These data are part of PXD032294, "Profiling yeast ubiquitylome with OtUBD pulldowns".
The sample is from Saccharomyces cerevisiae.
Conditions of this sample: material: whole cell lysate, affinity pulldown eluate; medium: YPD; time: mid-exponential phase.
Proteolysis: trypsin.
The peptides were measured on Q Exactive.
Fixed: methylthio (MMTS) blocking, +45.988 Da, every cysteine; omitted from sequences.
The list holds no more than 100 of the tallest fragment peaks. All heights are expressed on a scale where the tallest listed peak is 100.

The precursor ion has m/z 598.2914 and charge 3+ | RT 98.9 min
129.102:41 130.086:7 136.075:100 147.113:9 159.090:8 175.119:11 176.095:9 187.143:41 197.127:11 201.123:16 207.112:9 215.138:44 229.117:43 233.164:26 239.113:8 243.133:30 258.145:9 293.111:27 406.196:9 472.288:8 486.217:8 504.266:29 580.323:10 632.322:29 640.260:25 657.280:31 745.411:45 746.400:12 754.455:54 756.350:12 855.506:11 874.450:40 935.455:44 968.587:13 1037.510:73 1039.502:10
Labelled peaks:
immonium Y	136.075
y8	1037.510
y6	745.411
a2	215.138
internal-DL	229.117
y1-H2O	129.102
y7	874.450
b6	657.280
b2	243.133
y5	632.322
y4	504.266
internal-YE	293.111
b6-NH3	640.260
internal-DL-CO	201.123
b7	756.350
y1	147.113
y2-H2O	258.145
internal-YEI	406.196
internal-EIQD	486.217
y1-NH3	130.086
Putative peptide: LEEGNNVYEIQDLEK [99%]
Modified residues: none
Theoretical neutral mass: 1791.8527 Da
Bond coverage: 8 of 14
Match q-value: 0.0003
Organism: Saccharomyces cerevisiae
Measured neutral mass: 1791.852 Da
Residues the ladder does not order: L1-E2, E3-N6, D12-E14